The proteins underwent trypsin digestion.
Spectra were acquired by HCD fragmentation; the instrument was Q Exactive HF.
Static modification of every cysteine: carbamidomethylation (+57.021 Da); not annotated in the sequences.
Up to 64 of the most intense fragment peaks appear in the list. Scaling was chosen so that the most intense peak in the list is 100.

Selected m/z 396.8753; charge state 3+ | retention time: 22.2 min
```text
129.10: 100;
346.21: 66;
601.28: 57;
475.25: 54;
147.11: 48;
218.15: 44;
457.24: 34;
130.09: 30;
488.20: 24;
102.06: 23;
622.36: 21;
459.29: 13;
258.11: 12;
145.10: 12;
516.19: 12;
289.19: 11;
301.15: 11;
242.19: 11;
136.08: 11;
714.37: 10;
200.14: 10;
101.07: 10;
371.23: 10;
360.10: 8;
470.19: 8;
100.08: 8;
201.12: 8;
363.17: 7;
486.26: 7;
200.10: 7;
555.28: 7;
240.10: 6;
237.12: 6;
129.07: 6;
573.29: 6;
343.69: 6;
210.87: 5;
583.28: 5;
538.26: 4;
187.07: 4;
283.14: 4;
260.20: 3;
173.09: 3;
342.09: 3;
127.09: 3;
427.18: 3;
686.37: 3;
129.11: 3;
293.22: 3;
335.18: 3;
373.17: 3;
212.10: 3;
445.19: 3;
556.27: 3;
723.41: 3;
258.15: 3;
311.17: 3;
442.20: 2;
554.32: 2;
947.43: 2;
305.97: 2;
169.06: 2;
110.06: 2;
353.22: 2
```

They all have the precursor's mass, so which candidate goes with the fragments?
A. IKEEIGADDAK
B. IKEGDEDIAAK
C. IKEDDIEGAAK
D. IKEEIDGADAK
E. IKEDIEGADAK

The answer is IKEDDIEGAAK, option C. Matches among the b and y ions: 6 for A, 8 for B, 14 for C, 6 for D and 7 for E.

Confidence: almost certain, 99%
Fragment ions:
101.07 → internal-GA-CO
102.06 → E immonium
129.07 → internal-GA
129.10 → y1-H2O
130.09 → y1-NH3
145.10 → y3(2+)
147.11 → y1
169.06 → internal-EG-H2O
187.07 → internal-EG
200.10 → internal-GAA
200.14 → y2-H2O
201.12 → y2-NH3
218.15 → y2
240.10 → internal-EGA-H2O
242.19 → b2
258.11 → internal-EGA
258.15 → internal-KE
289.19 → y3
301.15 → b5(2+)
342.09 → internal-EDD-H2O
346.21 → y4
353.22 → b3-H2O
360.10 → internal-EDD
371.23 → b3
373.17 → internal-KED
457.24 → y5-H2O
475.25 → y5
486.26 → b4
488.20 → internal-KEDD
538.26 → y10(2+)
573.29 → a5
583.28 → b5-H2O
601.28 → b5
714.37 → b6
947.43 → y9